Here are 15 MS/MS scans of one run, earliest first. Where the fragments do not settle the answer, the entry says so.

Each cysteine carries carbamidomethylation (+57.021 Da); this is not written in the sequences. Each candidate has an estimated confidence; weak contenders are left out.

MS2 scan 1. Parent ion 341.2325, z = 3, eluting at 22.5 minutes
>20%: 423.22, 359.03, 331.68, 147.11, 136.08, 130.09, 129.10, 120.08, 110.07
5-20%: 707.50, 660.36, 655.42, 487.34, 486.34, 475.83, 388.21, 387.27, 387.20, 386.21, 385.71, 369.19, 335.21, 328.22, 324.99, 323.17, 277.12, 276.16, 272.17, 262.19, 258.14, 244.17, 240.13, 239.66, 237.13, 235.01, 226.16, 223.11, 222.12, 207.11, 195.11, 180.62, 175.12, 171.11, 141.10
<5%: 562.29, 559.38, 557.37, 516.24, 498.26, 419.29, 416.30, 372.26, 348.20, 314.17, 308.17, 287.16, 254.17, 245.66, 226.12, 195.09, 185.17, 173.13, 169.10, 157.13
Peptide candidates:
1) KPAPLVLRK (90%)
Annotated peaks: 129.10 (y1-H2O), 130.09 (y1-NH3), 147.11 (y1), 226.16 (b2), 245.66 (b5-NH3 2+), 254.17 (b5 2+), 416.30 (y3)

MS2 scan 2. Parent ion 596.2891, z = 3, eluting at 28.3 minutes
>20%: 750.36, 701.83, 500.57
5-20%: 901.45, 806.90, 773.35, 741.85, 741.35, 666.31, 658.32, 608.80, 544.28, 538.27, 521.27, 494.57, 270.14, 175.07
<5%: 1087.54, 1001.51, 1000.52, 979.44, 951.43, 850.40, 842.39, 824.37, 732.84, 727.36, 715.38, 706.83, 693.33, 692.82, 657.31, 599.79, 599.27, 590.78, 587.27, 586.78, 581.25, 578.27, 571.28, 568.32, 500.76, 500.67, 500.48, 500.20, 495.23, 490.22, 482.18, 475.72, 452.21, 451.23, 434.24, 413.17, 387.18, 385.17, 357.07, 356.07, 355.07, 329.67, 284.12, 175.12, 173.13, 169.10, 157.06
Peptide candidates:
1) SSLPADESVKDHSTTGR (99%)
Annotated peaks: 157.06 (b2-H2O), 169.10 (internal-PA), 175.07 (b2), 175.12 (y1), 270.14 (b3-H2O), 284.12 (internal-PAD), 329.67 (y6 2+), 387.18 (y7 2+), 413.17 (internal-PADE), 434.24 (y4), 451.23 (y8 2+), 500.20 (internal-PADES), 500.57 (y14 3+), 500.76 (y9 2+), 521.27 (y5), 538.27 (y15 3+), 544.28 (y10 2+), 571.28 (b6), 599.27 (internal-PADESV), 599.79 (y11-H2O 2+), 608.80 (y11 2+), 657.31 (y12-H2O 2+), 658.32 (y6), 666.31 (y12 2+), 692.82 (y13-H2O 2+), 701.83 (y13 2+), 741.35 (y14-H2O 2+), 741.85 (y14-NH3 2+), 750.36 (y14 2+), 773.35 (y7), 806.90 (y15 2+), 901.45 (y8), 1000.52 (y9), 1087.54 (y10)

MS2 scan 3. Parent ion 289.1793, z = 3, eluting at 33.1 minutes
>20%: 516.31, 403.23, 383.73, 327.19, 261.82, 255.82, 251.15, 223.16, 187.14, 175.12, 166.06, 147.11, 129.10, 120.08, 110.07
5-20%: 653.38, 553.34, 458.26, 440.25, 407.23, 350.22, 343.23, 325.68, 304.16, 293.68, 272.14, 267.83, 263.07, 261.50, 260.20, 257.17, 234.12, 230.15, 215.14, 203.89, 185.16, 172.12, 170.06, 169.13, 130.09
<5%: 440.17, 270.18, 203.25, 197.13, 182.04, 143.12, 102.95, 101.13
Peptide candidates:
1) VIHLVER (99%)
Annotated peaks: 110.07 (immonium H), 175.12 (y1), 185.16 (a2), 223.16 (internal-IH-CO), 251.15 (internal-IH), 304.16 (y2), 327.19 (y5 2+), 350.22 (b3), 383.73 (y6 2+), 403.23 (y3), 516.31 (y4), 653.38 (y5)

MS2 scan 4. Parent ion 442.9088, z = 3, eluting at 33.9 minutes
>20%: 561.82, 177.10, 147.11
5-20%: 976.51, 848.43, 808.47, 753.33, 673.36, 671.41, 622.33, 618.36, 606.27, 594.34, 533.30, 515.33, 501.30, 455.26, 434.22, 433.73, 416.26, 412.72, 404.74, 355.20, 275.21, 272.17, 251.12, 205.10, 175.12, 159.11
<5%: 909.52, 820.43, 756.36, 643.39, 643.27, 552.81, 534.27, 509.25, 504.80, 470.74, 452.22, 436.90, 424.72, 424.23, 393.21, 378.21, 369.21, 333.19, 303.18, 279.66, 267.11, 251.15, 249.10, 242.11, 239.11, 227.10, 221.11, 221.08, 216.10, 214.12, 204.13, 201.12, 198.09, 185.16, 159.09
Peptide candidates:
1) GFGGVTHGLPEKK (99%)
Annotated peaks: 147.11 (y1), 177.10 (a2), 201.12 (internal-VT), 205.10 (b2), 214.12 (internal-GGV), 221.11 (internal-TH-H2O), 227.10 (internal-PE), 239.11 (internal-TH), 251.15 (y4 2+), 275.21 (y2), 355.20 (internal-PEK), 404.74 (y7 2+), 436.90 (prec-H2O 3+), 455.26 (y8 2+), 501.30 (y4), 504.80 (y9 2+), 533.30 (y10 2+), 552.81 (y11-H2O 2+), 561.82 (y11 2+), 671.41 (y6), 808.47 (y7), 909.52 (y8)

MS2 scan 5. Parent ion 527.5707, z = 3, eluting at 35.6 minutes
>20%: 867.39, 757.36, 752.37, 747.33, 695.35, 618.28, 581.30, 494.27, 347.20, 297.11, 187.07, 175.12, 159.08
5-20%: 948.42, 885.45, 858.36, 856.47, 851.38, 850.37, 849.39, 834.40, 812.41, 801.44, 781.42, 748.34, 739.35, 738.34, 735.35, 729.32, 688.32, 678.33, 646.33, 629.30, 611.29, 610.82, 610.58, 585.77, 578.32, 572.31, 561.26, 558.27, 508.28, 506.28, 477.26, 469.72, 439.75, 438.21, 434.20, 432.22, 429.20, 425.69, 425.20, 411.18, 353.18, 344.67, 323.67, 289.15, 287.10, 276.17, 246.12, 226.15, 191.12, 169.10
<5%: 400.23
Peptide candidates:
1) SWHPPTQEGEQER (99%)
Annotated peaks: 175.12 (y1), 246.12 (a2), 344.67 (b6-H2O 2+), 411.18 (b3), 432.22 (y3), 561.26 (y4), 585.77 (y10 2+), 618.28 (y5), 688.32 (b6-H2O), 729.32 (y6-H2O), 738.34 (y12-H2O 2+), 747.33 (y6), 834.40 (b7), 858.36 (y7-NH3)

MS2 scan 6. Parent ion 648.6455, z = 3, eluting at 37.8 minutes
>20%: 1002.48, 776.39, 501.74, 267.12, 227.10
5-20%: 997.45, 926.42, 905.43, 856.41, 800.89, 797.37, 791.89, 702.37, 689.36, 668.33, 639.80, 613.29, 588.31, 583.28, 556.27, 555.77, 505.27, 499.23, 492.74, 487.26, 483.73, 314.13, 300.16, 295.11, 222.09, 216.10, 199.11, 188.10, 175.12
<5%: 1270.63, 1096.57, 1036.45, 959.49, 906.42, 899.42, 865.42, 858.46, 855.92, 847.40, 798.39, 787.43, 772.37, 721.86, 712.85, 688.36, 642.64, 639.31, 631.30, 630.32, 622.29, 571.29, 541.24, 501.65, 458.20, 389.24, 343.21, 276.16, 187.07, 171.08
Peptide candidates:
1) NTQGTATSSHTGVPTDIEK (99%)
Annotated peaks: 188.10 (a2), 216.10 (b2), 276.16 (y2), 389.24 (y3), 642.64 (prec-H2O 3+), 702.37 (y6), 712.85 (y14-H2O 2+), 721.86 (y14 2+), 772.37 (y15 2+), 791.89 (y16-H2O 2+), 800.89 (y16 2+), 855.92 (y17-H2O 2+), 856.41 (y17-NH3 2+), 858.46 (y8), 899.42 (b18 2+), 959.49 (y9), 1096.57 (y10), 1270.63 (y12)

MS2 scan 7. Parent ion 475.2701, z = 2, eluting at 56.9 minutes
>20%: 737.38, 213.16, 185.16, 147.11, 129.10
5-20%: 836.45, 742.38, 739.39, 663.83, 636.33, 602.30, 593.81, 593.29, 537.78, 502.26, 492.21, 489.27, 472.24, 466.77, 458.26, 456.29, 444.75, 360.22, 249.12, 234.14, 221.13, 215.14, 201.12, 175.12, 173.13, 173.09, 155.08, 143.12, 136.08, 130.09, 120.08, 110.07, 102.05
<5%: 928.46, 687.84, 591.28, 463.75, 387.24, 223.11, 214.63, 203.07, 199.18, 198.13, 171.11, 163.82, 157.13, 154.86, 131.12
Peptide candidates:
1) LVTFENVK (99%)
Annotated peaks: 102.05 (immonium E), 120.08 (immonium F), 129.10 (y1-H2O), 130.09 (y1-NH3), 147.11 (y1), 173.13 (internal-VT-CO), 185.16 (a2), 201.12 (internal-VT), 213.16 (b2), 221.13 (internal-TF-CO), 249.12 (internal-TF), 360.22 (y3), 472.24 (y4-NH3), 489.27 (y4), 492.21 (internal-TFEN), 636.33 (y5), 737.38 (y6), 836.45 (y7)

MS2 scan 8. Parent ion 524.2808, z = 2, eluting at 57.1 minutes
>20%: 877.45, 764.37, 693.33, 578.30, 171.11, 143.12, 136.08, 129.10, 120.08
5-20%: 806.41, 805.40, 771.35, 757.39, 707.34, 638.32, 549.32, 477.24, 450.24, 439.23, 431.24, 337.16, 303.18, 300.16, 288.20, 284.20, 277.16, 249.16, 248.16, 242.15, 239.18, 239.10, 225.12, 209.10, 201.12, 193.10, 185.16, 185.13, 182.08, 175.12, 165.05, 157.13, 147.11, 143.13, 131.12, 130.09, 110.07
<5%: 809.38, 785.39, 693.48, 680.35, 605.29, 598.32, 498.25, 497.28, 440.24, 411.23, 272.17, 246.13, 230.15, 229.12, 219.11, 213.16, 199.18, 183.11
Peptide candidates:
1) AVLADFQQR (99%)
Annotated peaks: 120.08 (immonium F), 143.12 (a2), 157.13 (internal-LA-CO), 171.11 (b2), 175.12 (y1), 185.13 (internal-LA), 185.16 (internal-VL-CO), 213.16 (internal-VL), 284.20 (b3), 300.16 (internal-LAD), 303.18 (y2), 431.24 (y3), 439.23 (y7 2+), 578.30 (y4), 693.33 (y5), 764.37 (y6), 877.45 (y7)

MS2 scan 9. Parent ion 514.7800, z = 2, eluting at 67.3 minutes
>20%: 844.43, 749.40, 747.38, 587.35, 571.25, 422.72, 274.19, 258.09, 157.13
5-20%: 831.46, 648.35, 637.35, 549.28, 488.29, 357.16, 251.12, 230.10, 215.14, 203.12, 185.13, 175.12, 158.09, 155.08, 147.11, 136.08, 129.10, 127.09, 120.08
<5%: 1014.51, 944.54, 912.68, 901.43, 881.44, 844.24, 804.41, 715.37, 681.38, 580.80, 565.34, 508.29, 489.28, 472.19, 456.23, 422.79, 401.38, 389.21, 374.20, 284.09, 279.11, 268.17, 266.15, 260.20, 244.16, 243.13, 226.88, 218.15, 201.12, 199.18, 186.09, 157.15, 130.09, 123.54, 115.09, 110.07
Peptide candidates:
1) ALPCVVDVR (99%)
Annotated peaks: 157.13 (a2), 158.09 (y1-NH3), 175.12 (y1), 185.13 (b2), 230.10 (internal-PC-CO), 258.09 (internal-PC), 274.19 (y2), 357.16 (internal-PCV), 374.20 (y6 2+), 389.21 (y3), 422.72 (y7 2+), 456.23 (internal-PCVV), 571.25 (internal-PCVVD), 587.35 (y5), 747.38 (y6), 844.43 (y7)

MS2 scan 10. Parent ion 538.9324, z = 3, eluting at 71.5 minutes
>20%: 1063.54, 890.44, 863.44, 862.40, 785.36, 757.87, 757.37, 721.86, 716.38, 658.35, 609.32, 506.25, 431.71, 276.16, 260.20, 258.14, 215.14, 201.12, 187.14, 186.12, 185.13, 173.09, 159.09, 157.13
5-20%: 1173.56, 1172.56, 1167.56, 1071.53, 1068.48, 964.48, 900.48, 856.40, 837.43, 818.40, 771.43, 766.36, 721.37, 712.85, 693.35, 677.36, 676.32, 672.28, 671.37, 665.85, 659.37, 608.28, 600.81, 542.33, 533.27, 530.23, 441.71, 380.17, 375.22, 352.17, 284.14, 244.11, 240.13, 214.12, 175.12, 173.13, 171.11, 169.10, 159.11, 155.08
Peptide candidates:
1) TAGGAGHYELPWVEK (99%)
Annotated peaks: 155.08 (b2-H2O), 159.09 (immonium W), 173.09 (b2), 258.14 (y2-H2O), 276.16 (y2), 375.22 (y3), 600.81 (y9 2+), 658.35 (y5), 693.35 (y12 2+), 712.85 (y13-H2O 2+), 721.86 (y13 2+), 757.37 (y14 2+), 757.87 (y14 2+ iso1), 771.43 (y6), 900.48 (y7), 1063.54 (y8)

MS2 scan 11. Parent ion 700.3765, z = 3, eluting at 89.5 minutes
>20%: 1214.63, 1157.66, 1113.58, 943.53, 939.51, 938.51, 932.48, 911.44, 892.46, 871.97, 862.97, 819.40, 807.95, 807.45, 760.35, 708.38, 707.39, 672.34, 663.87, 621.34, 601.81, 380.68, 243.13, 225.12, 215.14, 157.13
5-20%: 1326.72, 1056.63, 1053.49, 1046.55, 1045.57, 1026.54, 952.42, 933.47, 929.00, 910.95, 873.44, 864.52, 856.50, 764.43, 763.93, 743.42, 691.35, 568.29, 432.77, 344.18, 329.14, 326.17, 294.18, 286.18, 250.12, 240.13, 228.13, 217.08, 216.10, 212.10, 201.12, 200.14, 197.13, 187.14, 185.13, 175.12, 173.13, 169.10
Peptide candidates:
1) NIKPLLNAFSQLPGSENEK (60%)
2) anything else (40%)
Annotated peaks: 200.14 (a2), 228.13 (b2), 380.68 (y7 2+), 432.77 (b8 2+), 760.35 (y7), 864.52 (b8), 873.44 (y8)
Further peaks fit a co-eluting peptide: EKFEGVELNTDESPMVFK, charge 3, m/z 700.33; its peaks: 294.18 (y2), 621.34 (y5), 708.38 (y6), 932.48 (b8), 1053.49 (y9)

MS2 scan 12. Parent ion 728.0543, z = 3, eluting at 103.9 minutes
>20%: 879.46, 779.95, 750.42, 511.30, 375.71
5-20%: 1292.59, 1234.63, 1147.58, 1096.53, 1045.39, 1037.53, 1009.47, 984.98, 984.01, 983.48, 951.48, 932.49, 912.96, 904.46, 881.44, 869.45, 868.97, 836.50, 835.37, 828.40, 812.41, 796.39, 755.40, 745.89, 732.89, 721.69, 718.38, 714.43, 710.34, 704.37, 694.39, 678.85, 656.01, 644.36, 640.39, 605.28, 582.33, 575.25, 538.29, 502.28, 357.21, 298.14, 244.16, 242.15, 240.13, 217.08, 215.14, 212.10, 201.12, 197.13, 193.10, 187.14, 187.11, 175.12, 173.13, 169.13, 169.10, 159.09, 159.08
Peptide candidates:
1) IGSVLAVYEAAASAEPAAPAPAR (90%)
Annotated peaks: 159.08 (internal-AS), 169.10 (internal-PA), 175.12 (y1), 187.11 (internal-SV), 240.13 (b3-H2O), 298.14 (internal-AEP), 357.21 (b4), 375.71 (y8 2+), 511.30 (y5), 582.33 (y6), 640.39 (b7), 750.42 (y8), 812.41 (y17-H2O 2+), 879.46 (y9), 904.46 (y19-H2O 2+), 932.49 (y10-H2O), 1037.53 (y11)

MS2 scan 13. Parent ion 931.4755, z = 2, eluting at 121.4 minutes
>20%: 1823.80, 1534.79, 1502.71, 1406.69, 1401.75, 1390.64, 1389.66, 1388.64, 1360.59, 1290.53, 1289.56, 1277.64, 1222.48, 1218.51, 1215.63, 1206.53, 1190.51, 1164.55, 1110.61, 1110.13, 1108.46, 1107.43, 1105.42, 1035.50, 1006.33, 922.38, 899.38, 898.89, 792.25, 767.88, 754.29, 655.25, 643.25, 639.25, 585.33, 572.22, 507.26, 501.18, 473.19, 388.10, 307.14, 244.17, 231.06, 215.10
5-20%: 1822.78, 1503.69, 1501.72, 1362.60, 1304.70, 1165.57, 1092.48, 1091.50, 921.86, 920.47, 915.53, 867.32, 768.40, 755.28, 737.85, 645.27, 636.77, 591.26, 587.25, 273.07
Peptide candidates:
1) DVIKEIEDFDGLEALR (90%)
Annotated peaks: 215.10 (b2), 585.33 (b5), 767.88 (y13 2+), 920.47 (y8), 1035.50 (y9), 1164.55 (y10), 1277.64 (y11), 1389.66 (y12-NH3), 1406.69 (y12), 1534.79 (y13)

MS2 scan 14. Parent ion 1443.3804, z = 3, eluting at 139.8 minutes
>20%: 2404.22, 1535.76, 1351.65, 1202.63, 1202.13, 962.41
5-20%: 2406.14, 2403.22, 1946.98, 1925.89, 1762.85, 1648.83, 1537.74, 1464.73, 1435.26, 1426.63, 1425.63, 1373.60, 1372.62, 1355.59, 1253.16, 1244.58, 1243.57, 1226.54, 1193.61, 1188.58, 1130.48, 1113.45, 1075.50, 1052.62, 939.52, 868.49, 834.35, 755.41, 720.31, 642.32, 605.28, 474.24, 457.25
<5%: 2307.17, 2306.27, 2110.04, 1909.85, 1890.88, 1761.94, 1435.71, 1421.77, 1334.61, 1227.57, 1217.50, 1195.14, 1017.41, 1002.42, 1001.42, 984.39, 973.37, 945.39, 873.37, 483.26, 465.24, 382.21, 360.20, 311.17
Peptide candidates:
1) LLDQCENQELEAPGGVATPPVYGQLLALYLLQNDMNNAR (99%)
Annotated peaks: 311.17 (internal-PGGV), 360.20 (y3), 382.21 (internal-PGGVA), 474.24 (y4), 605.28 (y5), 642.32 (internal-PPVYGQ), 720.31 (y6), 834.35 (y7), 873.37 (b7), 945.39 (y8-NH3), 962.41 (y8), 984.39 (b8-NH3), 1001.42 (b8), 1002.42 (b8 iso1), 1075.50 (y9), 1113.45 (b9-NH3), 1130.48 (b9), 1188.58 (y10), 1193.61 (y21-NH3 2+), 1202.13 (y21 2+), 1202.63 (y21 2+ iso1), 1226.54 (b10-NH3), 1243.57 (b10), 1334.61 (y11-NH3), 1351.65 (y11), 1355.59 (b11-NH3), 1372.62 (b11), 1425.63 (b12-H2O), 1426.63 (b12-NH3), 1464.73 (y12), 1535.76 (y13), 1648.83 (y14), 1761.94 (y15), 1925.89 (b18), 1946.98 (y17), 2110.04 (y18), 2403.22 (y21), 2404.22 (y21 iso1)

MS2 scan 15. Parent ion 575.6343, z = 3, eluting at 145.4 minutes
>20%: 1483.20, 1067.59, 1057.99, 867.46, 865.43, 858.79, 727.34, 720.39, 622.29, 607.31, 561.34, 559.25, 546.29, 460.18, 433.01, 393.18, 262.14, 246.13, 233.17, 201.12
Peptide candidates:
1) CIADVVSLFITIMDK (99%)
Annotated peaks: 201.12 (internal-SL), 246.13 (a2), 262.14 (y2), 393.18 (y3), 460.18 (b4), 559.25 (b5), 607.31 (y5), 720.39 (y6), 727.34 (b7-H2O), 867.46 (y7), 1067.59 (y9)

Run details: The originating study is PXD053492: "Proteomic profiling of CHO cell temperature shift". In terms of species, the sample is from Cricetulus griseus. Cleaved with trypsin. Tandem mass spectra were obtained on Orbitrap Eclipse by means of HCD fragmentation.